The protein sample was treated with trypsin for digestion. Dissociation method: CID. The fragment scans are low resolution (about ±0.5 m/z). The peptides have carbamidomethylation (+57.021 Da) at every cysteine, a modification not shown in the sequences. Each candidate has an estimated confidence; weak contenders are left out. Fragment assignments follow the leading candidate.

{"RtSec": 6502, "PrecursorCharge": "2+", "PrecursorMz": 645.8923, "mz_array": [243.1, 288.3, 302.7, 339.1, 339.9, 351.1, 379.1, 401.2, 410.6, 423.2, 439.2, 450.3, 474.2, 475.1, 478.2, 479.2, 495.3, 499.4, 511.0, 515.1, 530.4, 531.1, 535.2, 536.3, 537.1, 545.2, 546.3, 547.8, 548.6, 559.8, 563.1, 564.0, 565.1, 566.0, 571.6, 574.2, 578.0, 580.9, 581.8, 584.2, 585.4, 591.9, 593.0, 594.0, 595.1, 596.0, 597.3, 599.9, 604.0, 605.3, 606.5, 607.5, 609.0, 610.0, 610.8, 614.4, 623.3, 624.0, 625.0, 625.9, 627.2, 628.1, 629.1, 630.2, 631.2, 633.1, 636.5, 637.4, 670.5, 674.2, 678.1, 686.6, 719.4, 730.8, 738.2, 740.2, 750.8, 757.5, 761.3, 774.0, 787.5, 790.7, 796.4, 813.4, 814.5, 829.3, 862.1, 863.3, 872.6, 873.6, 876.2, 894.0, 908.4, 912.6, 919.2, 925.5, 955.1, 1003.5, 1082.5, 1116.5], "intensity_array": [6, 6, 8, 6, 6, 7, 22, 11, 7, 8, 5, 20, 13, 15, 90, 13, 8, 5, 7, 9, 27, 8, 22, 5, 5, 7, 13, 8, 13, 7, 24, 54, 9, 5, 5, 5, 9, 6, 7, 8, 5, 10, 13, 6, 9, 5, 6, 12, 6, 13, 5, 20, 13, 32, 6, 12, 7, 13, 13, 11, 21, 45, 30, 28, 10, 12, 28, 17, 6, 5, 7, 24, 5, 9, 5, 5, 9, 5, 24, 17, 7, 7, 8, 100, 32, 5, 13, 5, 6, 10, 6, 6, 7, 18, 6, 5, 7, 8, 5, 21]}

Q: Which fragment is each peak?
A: 351.1 a4+, 379.1 b4+, 401.2 y3+, 450.3 a5+, 478.2 b5+, 479.2 b5+ M+1, 530.4 y4+, 535.2 b6+, 536.3 b6+ M+1, 761.3 b8+, 796.4 y7-NH3+, 813.4 y7+, 814.5 y7+ M+1, 912.6 y8+, 1003.5 b10+, 1082.5 y10+, 1116.5 b11+

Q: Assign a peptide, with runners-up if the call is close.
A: (pyro)-QPGLVGLLEILR [very strong]

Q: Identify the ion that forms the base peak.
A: Ion: y7+. m/z: 813.4. Corresponds to the last 7 residues (GLLEILR), charge 1+.

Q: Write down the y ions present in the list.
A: y3, y4, y7, y8 and y10.

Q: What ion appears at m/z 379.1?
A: The ion at m/z 379.1 is b4+, corresponding to the first 4 residues (QPGL), charge 1+.